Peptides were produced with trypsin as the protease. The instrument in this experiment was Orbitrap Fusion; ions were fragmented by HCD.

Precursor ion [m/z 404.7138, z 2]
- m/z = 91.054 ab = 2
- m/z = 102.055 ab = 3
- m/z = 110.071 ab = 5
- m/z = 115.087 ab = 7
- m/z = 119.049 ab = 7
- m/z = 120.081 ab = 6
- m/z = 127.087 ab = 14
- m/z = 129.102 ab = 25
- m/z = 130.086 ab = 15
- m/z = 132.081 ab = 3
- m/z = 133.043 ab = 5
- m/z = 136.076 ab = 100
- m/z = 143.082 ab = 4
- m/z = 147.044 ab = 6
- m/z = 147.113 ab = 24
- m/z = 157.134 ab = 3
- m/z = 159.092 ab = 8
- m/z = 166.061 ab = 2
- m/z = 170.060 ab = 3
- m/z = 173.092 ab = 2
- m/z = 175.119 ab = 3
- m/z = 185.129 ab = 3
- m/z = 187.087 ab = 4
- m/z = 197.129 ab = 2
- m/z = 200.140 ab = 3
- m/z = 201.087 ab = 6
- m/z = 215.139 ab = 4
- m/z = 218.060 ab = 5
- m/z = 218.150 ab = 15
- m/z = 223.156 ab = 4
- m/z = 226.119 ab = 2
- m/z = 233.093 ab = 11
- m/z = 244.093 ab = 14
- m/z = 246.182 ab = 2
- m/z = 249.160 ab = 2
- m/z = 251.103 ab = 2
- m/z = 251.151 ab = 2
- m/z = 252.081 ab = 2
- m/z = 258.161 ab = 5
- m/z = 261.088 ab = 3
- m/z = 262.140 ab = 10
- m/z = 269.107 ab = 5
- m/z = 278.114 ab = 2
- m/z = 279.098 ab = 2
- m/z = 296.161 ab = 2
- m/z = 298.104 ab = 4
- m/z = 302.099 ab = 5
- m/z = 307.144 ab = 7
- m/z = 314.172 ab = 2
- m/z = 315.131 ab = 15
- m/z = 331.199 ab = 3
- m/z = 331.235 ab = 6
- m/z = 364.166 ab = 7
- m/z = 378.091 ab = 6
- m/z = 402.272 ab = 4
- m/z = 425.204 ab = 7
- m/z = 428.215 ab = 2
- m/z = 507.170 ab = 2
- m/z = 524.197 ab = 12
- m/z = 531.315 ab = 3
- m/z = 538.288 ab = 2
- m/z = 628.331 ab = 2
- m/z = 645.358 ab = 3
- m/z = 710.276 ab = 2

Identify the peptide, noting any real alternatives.
- YNEALAK: 0.99

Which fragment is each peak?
[(136.08, "Imm-Y"), (129.10, "y1-H2O"), (147.11, "y1"), (218.15, "y2"), (130.09, "y1-NH3"), (315.13, "int(NEA)"), (331.24, "y3"), (402.27, "y4"), (102.06, "Imm-E"), (531.32, "y5"), (645.36, "y6"), (261.09, "b2-NH3"), (200.14, "y2-H2O"), (314.17, "int(EAL)"), (278.11, "b2"), (628.33, "y6-NH3"), (428.22, "int(NEAL)"), (296.16, "int(EAL-H2O)")]

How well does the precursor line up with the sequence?
The calculated m/z is 404.7136, so the error is +0.5 ppm.

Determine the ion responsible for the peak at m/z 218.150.
Identity of m/z 218.150: y2 - the last 2 residues (AK), charge 1+.

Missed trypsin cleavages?
Missed sites: 0.